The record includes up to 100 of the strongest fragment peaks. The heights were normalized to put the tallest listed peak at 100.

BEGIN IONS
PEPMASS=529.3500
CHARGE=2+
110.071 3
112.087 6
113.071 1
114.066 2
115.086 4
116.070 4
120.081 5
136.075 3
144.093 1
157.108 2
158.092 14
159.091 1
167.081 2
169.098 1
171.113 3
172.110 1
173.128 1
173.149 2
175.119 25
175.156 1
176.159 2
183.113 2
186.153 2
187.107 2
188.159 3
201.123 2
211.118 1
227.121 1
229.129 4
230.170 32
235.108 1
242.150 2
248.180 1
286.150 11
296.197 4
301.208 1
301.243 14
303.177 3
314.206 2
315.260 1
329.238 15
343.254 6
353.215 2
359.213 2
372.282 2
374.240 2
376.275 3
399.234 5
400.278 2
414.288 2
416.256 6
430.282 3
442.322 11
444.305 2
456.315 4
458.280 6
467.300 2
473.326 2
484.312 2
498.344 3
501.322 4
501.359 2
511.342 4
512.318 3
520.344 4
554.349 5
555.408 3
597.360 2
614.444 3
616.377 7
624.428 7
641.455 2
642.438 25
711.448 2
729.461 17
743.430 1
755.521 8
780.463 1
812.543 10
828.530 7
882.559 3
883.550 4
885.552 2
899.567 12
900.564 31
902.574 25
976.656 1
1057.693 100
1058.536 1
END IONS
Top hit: (tmt)-VLSLLGAR
Confidence in the match: 99%
Also possible: none found
Mods: a TMT 6/10/11-plex tag on the N-terminus; Elemental formula: C45[13C]4H89N12[15N]O12; Precursor mass error: -0.4 ppm; Bonds covered: 6 of 7; Protein: Ketohexokinase (Khk, P97328); Position in protein: 49-56; Precursor neutral mass: 1056.685 Da
Matched peaks:
112.087 imm. R-NH3
157.108 y(1)-H2O+
158.092 y(1)-NH3+
175.119 y(1)+
229.129 y(2)-NH3+
230.170 whole tag
242.150 internal LGA
286.150 y(3)-NH3+
296.197 internal LSL-H2O
301.243 a(1)+
303.177 y(3)+
314.206 internal LSL
329.238 b(1)+
399.234 y(4)-NH3+
442.322 b(2)+
501.359 a(3)+
511.342 b(3)-H2O+
512.318 y(5)-NH3+
520.344 prec-H2O++
614.444 a(4)+
616.377 y(6)+
624.428 b(4)-H2O+
642.438 b(4)+
711.448 y(7)-H2O+
729.461 y(7)+
755.521 b(5)+
812.543 b(6)+
1057.693 prec+

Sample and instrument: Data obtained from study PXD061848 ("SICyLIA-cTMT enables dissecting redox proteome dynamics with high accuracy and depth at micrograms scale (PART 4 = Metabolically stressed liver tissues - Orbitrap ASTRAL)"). The sample was sourced from Mus musculus. Recorded for this sample: material: liver; mixed tmt channels: wild type and ob/ob liver. The protease used was trypsin. Acquisition was done on Orbitrap Astral. Fragments with a clear isotope pattern were recalculated as singly charged ions.